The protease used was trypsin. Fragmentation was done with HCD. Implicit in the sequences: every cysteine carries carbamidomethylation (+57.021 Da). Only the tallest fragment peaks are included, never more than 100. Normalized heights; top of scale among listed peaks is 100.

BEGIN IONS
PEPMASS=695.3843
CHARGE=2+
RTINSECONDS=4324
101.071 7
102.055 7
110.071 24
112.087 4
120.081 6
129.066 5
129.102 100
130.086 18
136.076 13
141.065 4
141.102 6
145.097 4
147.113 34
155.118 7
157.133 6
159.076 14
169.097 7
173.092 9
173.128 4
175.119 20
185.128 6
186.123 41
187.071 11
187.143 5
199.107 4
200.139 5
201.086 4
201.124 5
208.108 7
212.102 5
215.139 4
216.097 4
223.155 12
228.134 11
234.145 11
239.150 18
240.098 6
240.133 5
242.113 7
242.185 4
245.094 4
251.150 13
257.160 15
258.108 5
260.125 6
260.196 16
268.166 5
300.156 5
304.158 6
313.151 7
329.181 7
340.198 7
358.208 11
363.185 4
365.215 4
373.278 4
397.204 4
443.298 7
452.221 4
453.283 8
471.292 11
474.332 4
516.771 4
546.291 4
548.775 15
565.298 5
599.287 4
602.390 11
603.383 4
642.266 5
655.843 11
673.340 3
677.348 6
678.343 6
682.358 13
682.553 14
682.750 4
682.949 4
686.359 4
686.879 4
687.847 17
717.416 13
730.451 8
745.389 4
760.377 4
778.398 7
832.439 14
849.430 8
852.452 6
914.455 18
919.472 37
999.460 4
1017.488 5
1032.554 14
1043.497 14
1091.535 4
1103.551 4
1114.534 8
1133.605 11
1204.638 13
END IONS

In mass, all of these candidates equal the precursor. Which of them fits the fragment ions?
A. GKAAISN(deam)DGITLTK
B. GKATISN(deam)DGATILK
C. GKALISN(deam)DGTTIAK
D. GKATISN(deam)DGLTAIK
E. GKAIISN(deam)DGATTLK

B, GKATISN(deam)DGATILK. Matched fragment ions of the b and y series: 5 for A, 16 for B, 5 for C, 14 for D and 6 for E.

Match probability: 99%
What each peak is: 129.102 y1-H2O | 130.086 y1-NH3 | 147.113 y1 | 169.097 b2-NH3 | 186.123 b2 | 239.150 b3-H2O | 240.133 b3-NH3 | 242.185 y2-H2O | 257.160 b3 | 260.196 y2 | 340.198 b4-H2O | 358.208 b4 | 373.278 y3 | 443.298 a5 | 453.283 b5-H2O | 471.292 b5 | 474.332 y4 | 602.390 y6 | 717.416 y7 | 832.439 y8 | 919.472 y9 | 1017.488 b11 | 1032.554 y10 | 1133.605 y11 | 1204.638 y12